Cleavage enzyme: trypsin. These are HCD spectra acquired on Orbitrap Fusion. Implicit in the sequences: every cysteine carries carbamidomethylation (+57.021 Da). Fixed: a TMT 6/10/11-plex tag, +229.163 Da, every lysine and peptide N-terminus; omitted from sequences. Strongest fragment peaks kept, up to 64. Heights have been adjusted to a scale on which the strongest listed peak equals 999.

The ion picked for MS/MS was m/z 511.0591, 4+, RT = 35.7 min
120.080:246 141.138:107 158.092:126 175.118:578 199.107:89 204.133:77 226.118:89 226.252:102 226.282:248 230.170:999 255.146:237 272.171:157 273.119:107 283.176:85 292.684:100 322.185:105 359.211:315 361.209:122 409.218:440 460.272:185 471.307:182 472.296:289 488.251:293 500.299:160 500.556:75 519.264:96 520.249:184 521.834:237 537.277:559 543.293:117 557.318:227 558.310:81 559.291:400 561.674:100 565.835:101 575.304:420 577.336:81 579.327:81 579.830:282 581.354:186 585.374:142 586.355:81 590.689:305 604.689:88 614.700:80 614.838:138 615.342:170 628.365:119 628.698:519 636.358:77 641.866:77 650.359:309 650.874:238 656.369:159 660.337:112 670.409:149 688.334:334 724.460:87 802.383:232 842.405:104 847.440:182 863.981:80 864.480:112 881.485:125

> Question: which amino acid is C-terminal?
Arginine (R)

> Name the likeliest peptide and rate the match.
ELLREETGAALKPR, 0.99

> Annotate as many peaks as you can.
158.092 (y1-NH3); 175.118 (y1); 230.170 (intact tag); 255.146 (y2-NH3); 272.171 (y2); 359.211 (b1); 471.307 (y7^2+); 472.296 (b2); 521.834 (y8^2+); 561.674 (y13^3+); 579.327 (b8^2+); 585.374 (b3); 586.355 (y9^2+); 590.689 (b12^3+); 614.838 (b9^2+); 615.342 (b9^2+ isotope); 641.866 (y10-H2O^2+); 650.359 (b10^2+); 650.874 (y10^2+); 724.460 (b4-NH3)

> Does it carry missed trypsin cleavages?
n = 1; after R4.

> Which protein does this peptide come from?
Collagen alpha-1(XVIII) chain (COL18A1, P39060), residues 675 to 688.

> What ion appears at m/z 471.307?
m/z: 471.307 | Ion: y7^2+ | Description: the last 7 residues (GAALKPR), charge 2+

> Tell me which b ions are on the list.
b1, b2, b3, b8, b9, b10 and b12.